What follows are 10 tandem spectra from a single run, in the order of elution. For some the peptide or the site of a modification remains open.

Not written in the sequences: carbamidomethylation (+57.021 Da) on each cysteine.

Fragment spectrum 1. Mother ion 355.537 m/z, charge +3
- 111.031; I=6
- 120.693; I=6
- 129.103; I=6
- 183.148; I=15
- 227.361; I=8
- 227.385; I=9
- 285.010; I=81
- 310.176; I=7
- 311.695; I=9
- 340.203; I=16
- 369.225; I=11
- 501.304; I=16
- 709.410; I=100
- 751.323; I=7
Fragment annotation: 340.203 b6++; 129.103 b2++
Sequence: KKVADHPNR
Estimated confidence: very low
Lower-ranked matches: none in contention

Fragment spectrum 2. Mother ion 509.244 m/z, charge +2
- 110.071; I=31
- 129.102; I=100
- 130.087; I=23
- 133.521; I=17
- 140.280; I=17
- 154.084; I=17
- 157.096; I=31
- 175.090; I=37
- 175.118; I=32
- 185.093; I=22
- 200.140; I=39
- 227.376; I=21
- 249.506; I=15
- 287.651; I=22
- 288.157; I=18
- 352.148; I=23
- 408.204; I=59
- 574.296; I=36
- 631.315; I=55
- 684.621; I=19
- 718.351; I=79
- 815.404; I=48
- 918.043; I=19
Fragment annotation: 718.351 y8+; 408.204 y9++; 631.315 y7+; 815.404 y9+; 175.090 a2+; 574.296 y6+; 175.118 y1+; 157.096 int. PS-CO; 185.093 int. PS; 287.651 y6++
Sequence: MAPSGPGSSAR
Estimated confidence: high
Lower-ranked matches: none in contention

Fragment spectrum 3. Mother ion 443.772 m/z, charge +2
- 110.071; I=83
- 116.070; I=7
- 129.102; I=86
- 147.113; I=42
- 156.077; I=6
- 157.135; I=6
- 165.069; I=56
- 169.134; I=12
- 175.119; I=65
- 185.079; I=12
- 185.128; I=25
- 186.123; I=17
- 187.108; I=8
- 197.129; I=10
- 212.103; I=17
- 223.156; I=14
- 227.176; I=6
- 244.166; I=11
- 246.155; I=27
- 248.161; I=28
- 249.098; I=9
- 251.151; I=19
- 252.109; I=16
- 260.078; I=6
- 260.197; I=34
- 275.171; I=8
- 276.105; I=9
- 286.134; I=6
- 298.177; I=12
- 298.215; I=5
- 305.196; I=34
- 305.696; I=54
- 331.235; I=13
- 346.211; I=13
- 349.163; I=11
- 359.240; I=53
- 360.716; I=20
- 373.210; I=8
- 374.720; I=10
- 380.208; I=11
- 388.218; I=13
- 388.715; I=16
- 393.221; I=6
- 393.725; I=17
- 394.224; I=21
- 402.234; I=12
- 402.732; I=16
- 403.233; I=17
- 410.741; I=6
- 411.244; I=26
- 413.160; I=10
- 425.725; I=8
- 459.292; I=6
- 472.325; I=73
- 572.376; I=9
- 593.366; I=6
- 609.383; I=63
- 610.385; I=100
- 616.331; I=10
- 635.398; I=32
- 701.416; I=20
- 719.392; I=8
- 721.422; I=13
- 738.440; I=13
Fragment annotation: 129.102 y1-H2O+; 147.113 y1+; 701.416 y6+; 186.123 b2+; 346.211 y3+; 298.177 b6-NH3++; 572.376 y5+; 275.171 y2+; 459.292 y4+
Sequence: GKELLAQK
Estimated confidence: high
Lower-ranked matches: none in contention
Probably mixed in: M[+15.9949]QHLIAR/2 at m/z 442.74, with 175.119 y1+; 246.155 y2+; 359.240 y3+; 413.160 b3+; 472.325 y4+; 609.383 y5+

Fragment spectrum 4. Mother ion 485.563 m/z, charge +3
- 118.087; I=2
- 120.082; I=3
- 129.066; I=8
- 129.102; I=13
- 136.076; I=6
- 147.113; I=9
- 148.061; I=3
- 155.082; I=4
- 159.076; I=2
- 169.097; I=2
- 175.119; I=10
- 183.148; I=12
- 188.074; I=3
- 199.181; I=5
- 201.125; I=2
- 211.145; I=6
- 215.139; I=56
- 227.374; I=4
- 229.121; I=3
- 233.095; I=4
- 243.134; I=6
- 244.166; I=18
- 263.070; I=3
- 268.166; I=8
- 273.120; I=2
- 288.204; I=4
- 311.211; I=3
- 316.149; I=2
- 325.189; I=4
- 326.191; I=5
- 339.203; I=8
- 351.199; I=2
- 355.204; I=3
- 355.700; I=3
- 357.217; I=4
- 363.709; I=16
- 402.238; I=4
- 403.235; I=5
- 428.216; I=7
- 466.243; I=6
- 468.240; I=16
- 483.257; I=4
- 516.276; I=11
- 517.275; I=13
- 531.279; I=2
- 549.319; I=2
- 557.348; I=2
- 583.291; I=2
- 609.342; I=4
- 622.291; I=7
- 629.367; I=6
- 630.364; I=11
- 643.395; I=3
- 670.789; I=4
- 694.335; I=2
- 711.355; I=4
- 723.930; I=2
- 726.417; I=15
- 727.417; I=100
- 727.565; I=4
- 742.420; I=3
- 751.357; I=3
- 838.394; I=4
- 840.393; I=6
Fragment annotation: no assignments
Sequence: no confident match

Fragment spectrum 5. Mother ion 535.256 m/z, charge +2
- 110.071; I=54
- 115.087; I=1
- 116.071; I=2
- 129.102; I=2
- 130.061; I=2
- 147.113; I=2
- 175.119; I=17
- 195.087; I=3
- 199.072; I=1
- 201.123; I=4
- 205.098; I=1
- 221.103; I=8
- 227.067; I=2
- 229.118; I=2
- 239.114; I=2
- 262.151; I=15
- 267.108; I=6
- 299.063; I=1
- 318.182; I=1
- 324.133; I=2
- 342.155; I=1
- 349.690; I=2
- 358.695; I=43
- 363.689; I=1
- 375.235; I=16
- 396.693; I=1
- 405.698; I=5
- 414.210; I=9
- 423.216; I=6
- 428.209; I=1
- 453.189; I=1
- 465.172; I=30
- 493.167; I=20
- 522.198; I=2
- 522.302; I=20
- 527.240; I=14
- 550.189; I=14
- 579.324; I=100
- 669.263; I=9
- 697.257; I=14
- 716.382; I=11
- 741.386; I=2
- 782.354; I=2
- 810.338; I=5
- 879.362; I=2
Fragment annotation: no assignments
Sequence: unknown

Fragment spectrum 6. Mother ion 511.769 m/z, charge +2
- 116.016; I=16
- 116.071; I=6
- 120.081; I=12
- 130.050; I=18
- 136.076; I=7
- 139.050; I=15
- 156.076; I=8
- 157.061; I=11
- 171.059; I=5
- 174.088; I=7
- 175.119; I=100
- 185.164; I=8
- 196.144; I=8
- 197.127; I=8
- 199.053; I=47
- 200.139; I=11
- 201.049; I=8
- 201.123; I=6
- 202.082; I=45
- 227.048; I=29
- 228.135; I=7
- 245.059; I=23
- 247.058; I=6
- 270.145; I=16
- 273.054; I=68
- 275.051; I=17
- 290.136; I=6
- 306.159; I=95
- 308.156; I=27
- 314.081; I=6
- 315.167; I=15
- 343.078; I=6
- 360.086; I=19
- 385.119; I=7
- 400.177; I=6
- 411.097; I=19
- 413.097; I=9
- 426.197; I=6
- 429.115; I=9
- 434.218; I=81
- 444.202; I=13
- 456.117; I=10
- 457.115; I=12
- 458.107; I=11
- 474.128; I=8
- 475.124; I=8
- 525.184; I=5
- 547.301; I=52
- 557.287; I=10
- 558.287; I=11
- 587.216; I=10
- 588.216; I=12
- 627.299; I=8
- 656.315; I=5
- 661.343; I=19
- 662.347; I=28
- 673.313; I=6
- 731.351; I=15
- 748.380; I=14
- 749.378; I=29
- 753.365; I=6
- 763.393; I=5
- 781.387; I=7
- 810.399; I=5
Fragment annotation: no assignments
Sequence: unassigned

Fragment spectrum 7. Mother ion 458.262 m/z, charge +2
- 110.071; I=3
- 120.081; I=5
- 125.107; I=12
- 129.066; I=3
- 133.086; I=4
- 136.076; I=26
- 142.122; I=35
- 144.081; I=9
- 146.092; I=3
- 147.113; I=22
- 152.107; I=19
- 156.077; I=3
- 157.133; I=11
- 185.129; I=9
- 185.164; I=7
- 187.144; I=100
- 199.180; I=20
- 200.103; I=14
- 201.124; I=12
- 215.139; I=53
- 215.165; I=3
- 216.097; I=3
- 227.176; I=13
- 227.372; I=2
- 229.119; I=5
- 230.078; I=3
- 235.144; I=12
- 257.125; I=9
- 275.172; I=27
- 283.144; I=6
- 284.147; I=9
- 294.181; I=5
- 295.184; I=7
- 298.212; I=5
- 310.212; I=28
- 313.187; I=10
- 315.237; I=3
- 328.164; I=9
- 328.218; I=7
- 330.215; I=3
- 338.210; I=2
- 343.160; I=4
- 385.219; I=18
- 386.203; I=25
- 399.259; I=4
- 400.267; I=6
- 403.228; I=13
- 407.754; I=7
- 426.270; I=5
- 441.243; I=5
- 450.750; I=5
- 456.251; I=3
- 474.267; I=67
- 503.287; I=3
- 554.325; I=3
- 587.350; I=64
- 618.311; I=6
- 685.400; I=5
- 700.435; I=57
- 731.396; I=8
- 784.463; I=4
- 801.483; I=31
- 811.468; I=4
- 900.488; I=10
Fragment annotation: 147.113 y1+; 157.133 a2+; 185.129 b2+; 731.396 y6+; 618.311 y5+; 298.212 b3+; 503.287 y4+
Sequence: IAIDNLEK
Estimated confidence: very low
Lower-ranked matches: none in contention
Probably mixed in: LTLLAQQK/2 at m/z 457.79, with 215.139 b2+; 275.172 y2+; 403.228 y3+; 474.267 y4+; 587.350 y5+; 700.435 y6+; 801.483 y7+

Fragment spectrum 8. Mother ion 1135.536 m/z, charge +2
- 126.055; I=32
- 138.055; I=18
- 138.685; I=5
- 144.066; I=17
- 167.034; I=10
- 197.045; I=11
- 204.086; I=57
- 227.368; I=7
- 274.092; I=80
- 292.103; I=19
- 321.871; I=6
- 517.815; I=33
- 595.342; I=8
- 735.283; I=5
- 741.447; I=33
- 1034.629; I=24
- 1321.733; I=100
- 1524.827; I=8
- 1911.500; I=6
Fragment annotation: no assignments
Sequence: not identified

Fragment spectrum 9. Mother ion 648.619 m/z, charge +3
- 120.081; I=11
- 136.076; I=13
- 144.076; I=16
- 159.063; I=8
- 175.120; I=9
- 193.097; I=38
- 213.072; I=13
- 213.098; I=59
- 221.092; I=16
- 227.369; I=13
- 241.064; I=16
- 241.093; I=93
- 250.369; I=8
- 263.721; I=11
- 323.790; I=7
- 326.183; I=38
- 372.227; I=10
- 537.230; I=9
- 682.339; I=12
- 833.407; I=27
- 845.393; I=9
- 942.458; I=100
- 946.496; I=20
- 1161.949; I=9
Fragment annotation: no assignments
Sequence: no peptide assigned

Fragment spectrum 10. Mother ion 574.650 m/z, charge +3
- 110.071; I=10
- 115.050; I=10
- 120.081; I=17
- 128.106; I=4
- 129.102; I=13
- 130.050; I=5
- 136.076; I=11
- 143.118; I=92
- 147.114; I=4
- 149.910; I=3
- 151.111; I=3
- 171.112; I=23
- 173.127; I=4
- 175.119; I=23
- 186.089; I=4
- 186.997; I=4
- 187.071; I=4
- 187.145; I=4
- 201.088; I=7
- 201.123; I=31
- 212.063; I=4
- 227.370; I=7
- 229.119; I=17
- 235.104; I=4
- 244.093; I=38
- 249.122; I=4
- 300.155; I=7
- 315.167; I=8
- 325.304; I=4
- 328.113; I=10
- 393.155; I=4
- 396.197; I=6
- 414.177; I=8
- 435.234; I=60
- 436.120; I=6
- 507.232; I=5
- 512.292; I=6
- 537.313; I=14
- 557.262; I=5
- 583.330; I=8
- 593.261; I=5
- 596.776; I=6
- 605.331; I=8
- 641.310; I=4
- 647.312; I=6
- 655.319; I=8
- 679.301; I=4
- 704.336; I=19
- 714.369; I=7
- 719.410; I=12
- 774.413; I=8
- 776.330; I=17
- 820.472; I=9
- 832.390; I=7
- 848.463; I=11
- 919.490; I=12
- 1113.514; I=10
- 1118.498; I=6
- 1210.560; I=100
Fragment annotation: no assignments
Sequence: unassigned
Part of the spectrum fits: GLGGEVPGSHQGPDPYR/3 at m/z 574.94, with 171.112 b2+; 175.119 y1+; 435.234 y3+; 647.312 y5+; 704.336 y6+; 832.390 y7+; 1113.514 y10+; 1210.560 y11+

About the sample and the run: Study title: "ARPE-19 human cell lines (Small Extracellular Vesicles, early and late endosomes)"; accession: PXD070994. The sample comes from Homo sapiens. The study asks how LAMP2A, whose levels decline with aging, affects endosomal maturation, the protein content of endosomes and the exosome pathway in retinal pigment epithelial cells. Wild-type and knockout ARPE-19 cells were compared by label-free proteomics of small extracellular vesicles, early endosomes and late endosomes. The digestion used trypsin. Note that the instrument was Q Exactive HF.